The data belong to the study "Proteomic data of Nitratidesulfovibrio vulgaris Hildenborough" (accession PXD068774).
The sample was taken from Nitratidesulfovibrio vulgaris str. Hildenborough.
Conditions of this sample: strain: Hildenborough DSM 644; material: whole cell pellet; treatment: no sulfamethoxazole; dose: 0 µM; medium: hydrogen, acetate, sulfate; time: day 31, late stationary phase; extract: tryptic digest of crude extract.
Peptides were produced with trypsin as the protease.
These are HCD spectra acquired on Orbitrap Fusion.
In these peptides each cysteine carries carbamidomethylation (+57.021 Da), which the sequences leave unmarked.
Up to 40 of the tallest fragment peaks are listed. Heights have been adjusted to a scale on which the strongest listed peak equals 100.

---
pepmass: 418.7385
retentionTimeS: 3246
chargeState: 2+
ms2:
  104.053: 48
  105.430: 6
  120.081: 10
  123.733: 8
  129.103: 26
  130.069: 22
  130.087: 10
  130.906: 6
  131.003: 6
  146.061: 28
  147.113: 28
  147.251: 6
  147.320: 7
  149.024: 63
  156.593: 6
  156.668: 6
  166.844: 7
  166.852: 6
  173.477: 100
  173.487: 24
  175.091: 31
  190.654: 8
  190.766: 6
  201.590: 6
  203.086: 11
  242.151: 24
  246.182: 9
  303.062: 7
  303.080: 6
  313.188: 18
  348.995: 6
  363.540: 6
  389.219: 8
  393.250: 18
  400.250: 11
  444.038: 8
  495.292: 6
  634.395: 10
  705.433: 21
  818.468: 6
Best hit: MALQFVK
ID confidence: 99%
Mass error: -0.2 ppm
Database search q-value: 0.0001
Protein match: Carboxyl-terminal protease (DVU_2336, Q729L4)
Order not shown by the fragments: L3-Q4
Explained peaks:
ion	m/z
Imm-M	104.053
a2+	175.091
y1+	147.113
y1-H2O+	129.103
y6+	705.433
int. ALQ	313.188
y3+	393.250
b2+	203.086
y1-NH3+	130.087
y5+	634.395
Imm-F	120.081
y2+	246.182
int. LQF	389.219